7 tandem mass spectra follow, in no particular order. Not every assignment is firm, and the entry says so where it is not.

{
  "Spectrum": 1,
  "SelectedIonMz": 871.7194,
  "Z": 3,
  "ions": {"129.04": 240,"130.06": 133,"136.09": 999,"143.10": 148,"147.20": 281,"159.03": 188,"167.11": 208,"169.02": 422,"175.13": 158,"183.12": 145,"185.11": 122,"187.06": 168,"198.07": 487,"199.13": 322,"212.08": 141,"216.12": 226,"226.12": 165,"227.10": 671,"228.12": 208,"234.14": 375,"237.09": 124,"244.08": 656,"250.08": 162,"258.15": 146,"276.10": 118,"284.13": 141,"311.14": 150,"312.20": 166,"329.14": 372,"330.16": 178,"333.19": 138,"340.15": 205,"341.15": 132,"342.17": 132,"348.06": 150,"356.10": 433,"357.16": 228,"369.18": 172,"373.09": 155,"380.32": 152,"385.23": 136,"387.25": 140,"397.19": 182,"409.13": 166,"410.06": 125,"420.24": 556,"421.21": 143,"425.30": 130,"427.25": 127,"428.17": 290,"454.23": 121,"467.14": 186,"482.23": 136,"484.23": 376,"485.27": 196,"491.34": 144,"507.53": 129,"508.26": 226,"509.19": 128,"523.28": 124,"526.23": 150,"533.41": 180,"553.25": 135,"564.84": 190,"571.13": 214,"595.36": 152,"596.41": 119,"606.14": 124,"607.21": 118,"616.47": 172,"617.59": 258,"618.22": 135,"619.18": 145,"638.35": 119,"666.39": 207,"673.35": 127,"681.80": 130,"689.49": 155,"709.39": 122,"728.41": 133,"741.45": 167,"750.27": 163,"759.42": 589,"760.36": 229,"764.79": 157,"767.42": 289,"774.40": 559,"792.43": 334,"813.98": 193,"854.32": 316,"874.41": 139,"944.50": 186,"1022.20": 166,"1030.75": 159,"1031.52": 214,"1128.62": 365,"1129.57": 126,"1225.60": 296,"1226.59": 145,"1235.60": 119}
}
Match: EGGLPEEQSLT[Phospho]PS[Phospho]PSANPEISVSK 55%; EGGLPEEQS[Phospho]LTPS[Phospho]PSANPEISVSK 25%; EGGLPEEQS[Phospho]LT[Phospho]PSPSANPEISVSK 15%
The site of the modification is ambiguous.
Protein's organism: Mus musculus
What each peak is for the leading candidate:
244.08: b3
759.42: y7
420.24: y4
169.02: b2-H2O
234.14: y2
329.14: a4
1128.62: y11
147.20: y1
760.36: y7 M+1
216.12: a3 or y2-H2O
1031.52: y10
167.11: y3²⁺
564.84: y11²⁺
159.03: a2
944.50: y9
533.41: y5
187.06: b2
741.45: y7-H2O
226.12: b3-H2O
380.32: y7²⁺
421.21: y4 M+1
333.19: y3
1129.57: y11 M+1
454.23: b5

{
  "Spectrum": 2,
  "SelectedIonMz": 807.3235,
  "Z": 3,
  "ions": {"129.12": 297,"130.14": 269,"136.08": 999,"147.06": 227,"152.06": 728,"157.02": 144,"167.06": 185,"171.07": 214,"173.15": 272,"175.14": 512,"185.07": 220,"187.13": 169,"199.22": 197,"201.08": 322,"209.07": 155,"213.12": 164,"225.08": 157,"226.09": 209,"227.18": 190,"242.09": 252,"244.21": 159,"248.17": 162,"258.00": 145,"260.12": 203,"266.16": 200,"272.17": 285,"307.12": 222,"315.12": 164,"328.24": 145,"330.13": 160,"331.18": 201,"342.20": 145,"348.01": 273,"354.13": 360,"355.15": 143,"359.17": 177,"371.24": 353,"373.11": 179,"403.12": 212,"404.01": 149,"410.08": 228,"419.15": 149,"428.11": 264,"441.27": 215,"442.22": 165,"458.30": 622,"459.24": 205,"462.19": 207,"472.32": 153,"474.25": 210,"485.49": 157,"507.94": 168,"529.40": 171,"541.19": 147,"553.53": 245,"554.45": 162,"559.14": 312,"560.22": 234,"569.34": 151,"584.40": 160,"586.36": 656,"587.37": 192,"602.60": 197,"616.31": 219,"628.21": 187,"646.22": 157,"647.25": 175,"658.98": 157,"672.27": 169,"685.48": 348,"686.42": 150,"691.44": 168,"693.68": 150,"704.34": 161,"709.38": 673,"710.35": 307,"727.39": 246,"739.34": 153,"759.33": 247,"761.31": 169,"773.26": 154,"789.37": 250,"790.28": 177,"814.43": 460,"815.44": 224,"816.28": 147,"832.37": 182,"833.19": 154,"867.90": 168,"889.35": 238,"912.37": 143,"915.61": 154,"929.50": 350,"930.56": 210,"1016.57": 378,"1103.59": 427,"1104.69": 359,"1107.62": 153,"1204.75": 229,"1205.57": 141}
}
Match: MGS[Phospho]DGESDQASATSSDEVQSPVR 50%; MGSDGES[Phospho]DQASATSSDEVQSPVR 35%; MGSDGESDQAS[Phospho]ATSSDEVQSPVR 15%
The site of the modification is ambiguous.
Protein's organism: Mus musculus
What each peak is for the leading candidate:
586.36: y5
458.30: y4
175.14: y1
814.43: y7
1103.59: y10
1016.57: y9
1104.69: y10 M+1
371.24: y3
929.50: y8
685.48: y6
559.14: b6-H3PO4
889.35: b9-H3PO4
815.44: y7 M+1
441.27: y4-NH3
171.07: b2-H2O
930.56: y8 M+1
459.24: y4 M+1
587.37: y5 M+1
373.11: b4-H3PO4
761.31: b8-H3PO4
646.22: b7-H3PO4
569.34: y5-NH3
686.42: y6 M+1

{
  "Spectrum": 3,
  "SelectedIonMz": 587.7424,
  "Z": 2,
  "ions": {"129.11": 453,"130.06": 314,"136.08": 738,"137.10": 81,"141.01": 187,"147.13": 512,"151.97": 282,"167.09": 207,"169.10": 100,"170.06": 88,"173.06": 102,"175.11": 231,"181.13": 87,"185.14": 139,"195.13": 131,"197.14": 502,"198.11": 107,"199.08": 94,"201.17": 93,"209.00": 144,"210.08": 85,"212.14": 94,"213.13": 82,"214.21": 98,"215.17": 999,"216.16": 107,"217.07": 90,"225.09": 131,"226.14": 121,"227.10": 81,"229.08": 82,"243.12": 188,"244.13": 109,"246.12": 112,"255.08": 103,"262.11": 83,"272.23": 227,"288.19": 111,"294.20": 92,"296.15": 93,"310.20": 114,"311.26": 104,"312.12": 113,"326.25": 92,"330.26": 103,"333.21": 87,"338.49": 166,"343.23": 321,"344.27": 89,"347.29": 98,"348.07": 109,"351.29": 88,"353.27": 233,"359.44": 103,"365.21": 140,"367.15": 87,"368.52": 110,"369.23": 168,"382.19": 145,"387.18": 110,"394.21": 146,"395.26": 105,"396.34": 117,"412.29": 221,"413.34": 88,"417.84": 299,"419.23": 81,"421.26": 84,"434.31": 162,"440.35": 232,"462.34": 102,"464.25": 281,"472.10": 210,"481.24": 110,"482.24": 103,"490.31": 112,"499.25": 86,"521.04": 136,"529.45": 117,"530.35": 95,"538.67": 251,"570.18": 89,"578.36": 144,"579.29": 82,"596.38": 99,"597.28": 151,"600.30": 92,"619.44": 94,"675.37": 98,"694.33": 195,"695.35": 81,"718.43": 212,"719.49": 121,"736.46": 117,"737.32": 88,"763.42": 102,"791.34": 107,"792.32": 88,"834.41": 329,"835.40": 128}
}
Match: EIAS[Phospho]PSS[Phospho]PVK 80%; EIAS[Phospho]PS[Phospho]SPVK 15%
The site of the modification is ambiguous.
Protein's organism: Mus musculus
What each peak is for the leading candidate:
215.17: a2
147.13: y1
129.11: y1-H2O
834.41: y8-H3PO4
343.23: y3
412.29: y4-H3PO4
694.33: y6
243.12: b2
597.28: y5
578.36: b5
225.09: b2-H2O
835.40: y8-H3PO4 M+1
246.12: y2
481.24: b4
763.42: y7-H3PO4
596.38: y6-H3PO4
296.15: b3-H2O
499.25: y5-H3PO4
695.35: y6 M+1

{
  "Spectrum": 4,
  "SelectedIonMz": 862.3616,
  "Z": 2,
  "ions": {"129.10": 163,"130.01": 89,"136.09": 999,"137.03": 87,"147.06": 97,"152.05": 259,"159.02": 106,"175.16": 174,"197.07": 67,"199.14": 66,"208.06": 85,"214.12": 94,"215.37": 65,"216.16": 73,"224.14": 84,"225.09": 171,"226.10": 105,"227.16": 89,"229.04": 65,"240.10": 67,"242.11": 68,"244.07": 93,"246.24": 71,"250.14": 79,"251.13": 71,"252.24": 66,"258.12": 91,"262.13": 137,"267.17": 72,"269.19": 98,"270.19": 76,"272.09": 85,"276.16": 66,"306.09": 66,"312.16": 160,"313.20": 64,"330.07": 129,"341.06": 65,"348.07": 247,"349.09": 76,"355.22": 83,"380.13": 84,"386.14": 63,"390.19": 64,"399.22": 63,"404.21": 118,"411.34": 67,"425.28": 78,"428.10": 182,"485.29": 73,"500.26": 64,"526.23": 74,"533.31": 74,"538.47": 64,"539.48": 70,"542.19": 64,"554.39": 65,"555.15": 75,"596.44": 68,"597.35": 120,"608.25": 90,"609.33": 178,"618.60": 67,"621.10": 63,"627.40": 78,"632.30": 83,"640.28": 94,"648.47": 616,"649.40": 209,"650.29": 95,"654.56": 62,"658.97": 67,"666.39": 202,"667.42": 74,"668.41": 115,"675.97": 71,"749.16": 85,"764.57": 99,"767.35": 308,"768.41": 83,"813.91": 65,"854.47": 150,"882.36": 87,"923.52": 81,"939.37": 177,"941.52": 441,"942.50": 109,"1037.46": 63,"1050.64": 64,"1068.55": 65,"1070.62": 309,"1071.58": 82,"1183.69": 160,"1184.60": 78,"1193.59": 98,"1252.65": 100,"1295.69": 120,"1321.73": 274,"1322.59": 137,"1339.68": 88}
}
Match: ASQS[Phospho]SLESSTGPSYSR 40%; ASQSS[Phospho]LESSTGPSYSR 40%; AS[Phospho]QSSLESSTGPSYSR 15%
The site of the modification is ambiguous.
Protein's organism: Mus musculus
What each peak is for the leading candidate:
136.09: imm. Y
648.47: y6-H2O
941.52: y9
1070.62: y10
767.35: y7
666.39: y6
609.33: y5
939.37: b9-H2O
175.16: y1
1183.69: y11
854.47: y8
262.13: y2
942.50: y9 M+1
159.02: b2
1252.65: y12-H2O
269.19: b3-H2O
1339.68: y13-H3PO4
768.41: y7 M+1
1071.58: y10 M+1
923.52: y9-H2O
425.28: y3
667.42: y6 M+1

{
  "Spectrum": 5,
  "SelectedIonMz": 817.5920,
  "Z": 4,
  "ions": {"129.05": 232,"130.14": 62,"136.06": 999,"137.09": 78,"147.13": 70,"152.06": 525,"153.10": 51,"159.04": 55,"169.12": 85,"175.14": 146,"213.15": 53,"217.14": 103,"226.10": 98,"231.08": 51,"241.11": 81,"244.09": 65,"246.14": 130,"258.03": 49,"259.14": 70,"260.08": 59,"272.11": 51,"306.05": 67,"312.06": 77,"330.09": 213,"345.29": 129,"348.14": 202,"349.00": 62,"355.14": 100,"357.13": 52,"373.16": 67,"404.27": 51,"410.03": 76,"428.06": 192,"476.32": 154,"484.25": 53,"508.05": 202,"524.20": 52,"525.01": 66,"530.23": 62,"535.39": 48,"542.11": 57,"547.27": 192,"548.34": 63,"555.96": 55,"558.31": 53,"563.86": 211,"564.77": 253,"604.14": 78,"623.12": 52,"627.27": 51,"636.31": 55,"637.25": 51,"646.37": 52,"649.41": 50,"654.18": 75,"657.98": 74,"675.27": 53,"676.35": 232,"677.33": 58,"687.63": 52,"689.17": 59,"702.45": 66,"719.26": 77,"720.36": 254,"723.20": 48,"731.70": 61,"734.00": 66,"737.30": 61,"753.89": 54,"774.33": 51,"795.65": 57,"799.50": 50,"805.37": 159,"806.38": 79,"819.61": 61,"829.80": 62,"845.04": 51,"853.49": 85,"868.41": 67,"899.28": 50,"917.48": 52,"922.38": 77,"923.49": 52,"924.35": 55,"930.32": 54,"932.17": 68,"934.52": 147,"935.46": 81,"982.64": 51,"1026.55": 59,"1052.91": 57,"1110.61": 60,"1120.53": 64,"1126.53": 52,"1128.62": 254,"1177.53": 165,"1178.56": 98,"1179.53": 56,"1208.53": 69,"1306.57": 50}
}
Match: LMKPPS[Phospho]PEHQS[Phospho]PDTQQEGGEEEEAMVAR 90%; LMKPPSPEHQS[Phospho]PDT[Phospho]QQEGGEEEEAMVAR 5%
The site of the modification is ambiguous.
Modifications: phosphorylation on S6 and phosphorylation on S11; Calculated mass: 3266.3298 Da; Protein's organism: Mus musculus; Residues whose order the peaks leave open: L1-K3, P4-T14, G19-E20, M25-V26
What each peak is for the leading candidate:
564.77: b10-H3PO4²⁺
676.35: y6
547.27: y5
1177.53: y11
805.37: y7
476.32: y4
934.52: y8
175.14: y1
246.14: y2
345.29: y3 or a3
217.14: a2
355.14: b3-H2O
1178.56: y11 M+1
853.49: b14²⁺
935.46: y8 M+1
806.38: y7 M+1
1208.53: b10-NH3
868.41: b15-H3PO4²⁺
373.16: b3
1120.53: y10
548.34: y5 M+1
677.33: y6 M+1
636.31: b6-H3PO4
753.89: b13-H3PO4²⁺
1306.57: y12

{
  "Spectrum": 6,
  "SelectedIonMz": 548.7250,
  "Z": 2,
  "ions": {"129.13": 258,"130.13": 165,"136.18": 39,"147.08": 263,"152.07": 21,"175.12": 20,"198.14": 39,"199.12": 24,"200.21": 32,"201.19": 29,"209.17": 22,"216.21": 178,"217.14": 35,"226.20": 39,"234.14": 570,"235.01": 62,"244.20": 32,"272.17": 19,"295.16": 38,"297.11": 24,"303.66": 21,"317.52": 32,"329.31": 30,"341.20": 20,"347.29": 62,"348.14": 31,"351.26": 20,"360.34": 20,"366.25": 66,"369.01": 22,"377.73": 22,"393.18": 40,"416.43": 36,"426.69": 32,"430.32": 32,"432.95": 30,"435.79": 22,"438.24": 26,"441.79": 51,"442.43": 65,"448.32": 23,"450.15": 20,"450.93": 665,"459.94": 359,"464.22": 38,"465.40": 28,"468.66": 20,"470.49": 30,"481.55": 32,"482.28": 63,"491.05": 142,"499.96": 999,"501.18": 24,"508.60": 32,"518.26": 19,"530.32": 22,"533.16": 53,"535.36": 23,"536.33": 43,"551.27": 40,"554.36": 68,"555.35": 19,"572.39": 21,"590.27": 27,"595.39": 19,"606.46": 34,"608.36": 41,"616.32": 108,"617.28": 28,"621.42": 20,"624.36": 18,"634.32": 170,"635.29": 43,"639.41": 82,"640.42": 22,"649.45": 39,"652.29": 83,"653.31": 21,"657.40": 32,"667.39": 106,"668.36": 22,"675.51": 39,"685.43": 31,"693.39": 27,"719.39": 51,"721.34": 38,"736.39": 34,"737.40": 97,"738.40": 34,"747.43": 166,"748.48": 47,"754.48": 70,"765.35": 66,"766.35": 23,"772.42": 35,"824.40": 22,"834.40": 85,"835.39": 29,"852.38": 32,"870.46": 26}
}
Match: S[Phospho]RS[Phospho]ASTISK 95%
Modifications: phosphorylation on S1 and phosphorylation on S3; Calculated mass: 1095.4363 Da; Protein's organism: Mus musculus; Residues whose order the peaks leave open: S1-S3
What each peak is:
499.96: p-H3PO4²⁺
234.14: y2
147.08: y1
129.13: y1-H2O
491.05: b3
652.29: b6-H3PO4
765.35: b7-H3PO4
347.29: y3
551.27: b5-H3PO4
393.18: b3-H3PO4
226.20: b2-H3PO4
464.22: b4-H3PO4
852.38: b8-H3PO4
535.36: y5
766.35: b7-H3PO4 M+1
448.32: y4
653.31: b6-H3PO4 M+1

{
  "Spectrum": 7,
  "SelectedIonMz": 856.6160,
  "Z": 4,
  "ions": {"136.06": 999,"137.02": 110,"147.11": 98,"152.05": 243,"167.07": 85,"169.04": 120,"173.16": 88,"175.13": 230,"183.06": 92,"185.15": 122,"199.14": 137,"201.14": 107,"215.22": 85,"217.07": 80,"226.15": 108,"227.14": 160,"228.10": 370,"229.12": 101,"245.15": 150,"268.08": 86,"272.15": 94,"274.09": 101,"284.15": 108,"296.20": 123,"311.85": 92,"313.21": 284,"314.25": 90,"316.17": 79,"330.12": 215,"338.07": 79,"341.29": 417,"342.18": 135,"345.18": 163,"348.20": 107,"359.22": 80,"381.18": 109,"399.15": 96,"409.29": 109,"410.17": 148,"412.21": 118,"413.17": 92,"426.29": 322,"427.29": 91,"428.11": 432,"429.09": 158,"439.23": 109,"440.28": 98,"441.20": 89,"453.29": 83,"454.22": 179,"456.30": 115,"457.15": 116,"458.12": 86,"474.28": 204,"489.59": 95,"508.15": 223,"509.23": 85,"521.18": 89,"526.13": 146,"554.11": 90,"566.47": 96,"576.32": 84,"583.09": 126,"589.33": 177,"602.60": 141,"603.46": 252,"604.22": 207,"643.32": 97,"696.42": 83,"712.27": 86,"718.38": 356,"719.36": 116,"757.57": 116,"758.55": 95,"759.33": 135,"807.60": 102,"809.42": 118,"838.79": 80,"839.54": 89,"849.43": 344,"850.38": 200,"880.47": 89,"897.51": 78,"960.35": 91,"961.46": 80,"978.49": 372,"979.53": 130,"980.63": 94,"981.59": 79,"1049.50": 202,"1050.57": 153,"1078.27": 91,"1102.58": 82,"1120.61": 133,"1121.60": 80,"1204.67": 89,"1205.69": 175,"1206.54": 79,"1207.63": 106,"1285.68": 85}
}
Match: no peptide assigned

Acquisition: Sampled organism(s): Mus musculus. Analysis was carried out on Orbitrap Fusion Lumos. Fragment tolerance: 0.5 m/z.